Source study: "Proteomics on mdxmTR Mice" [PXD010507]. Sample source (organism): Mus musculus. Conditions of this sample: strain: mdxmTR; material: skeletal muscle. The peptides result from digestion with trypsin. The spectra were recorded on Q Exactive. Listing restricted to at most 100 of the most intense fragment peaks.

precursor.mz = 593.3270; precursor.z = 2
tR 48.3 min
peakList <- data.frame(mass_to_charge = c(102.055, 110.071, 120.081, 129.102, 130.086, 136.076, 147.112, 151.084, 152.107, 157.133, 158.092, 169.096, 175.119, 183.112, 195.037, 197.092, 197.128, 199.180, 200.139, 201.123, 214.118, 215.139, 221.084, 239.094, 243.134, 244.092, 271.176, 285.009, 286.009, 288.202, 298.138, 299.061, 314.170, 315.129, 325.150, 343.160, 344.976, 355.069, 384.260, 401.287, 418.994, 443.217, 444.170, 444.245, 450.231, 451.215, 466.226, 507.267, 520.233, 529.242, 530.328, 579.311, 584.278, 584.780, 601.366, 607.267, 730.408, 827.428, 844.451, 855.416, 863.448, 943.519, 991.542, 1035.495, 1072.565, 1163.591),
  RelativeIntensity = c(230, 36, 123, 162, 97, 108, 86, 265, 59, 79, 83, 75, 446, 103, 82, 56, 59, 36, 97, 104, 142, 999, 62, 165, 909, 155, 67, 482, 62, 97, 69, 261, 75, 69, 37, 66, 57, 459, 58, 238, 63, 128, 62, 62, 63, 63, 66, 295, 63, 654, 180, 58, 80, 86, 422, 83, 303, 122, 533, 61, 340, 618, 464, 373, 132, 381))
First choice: LEVNEAELLR
Estimated confidence: 99%
Mods: none | Molecular formula: C51H88N14O18 | Theoretical neutral mass: 1184.6401 Da | Mass error: -0.6 ppm | Share of listed intensity explained: 48% | Bonds covered: 9 of 9 | Source protein: Caveolae-associated protein 1 (Cavin1, O54724) | Species: Mus musculus | Observed mass: 1184.639 Da | Order taken from the database: none
Fragment ions: a(2) (215.139) | b(2) (243.134) | y(8) (943.519) | y(7) (844.451) | y(1) (175.119) | y(5) (601.366) | y(6) (730.408) | y(3) (401.287) | Imm-E (102.055) | y(4) (530.328) | int NE (244.092) | int VN (214.118) | y(9) (1072.565) | y(7)-NH3 (827.428) | y(2) (288.202) | y(1)-NH3 (158.092) | int AEL (314.170) | int NEA (315.129) | y(2)-NH3 (271.176) | int EVN (343.160) | int NEAE (444.170) | y(3)-NH3 (384.260) | int EVN-H2O (325.150)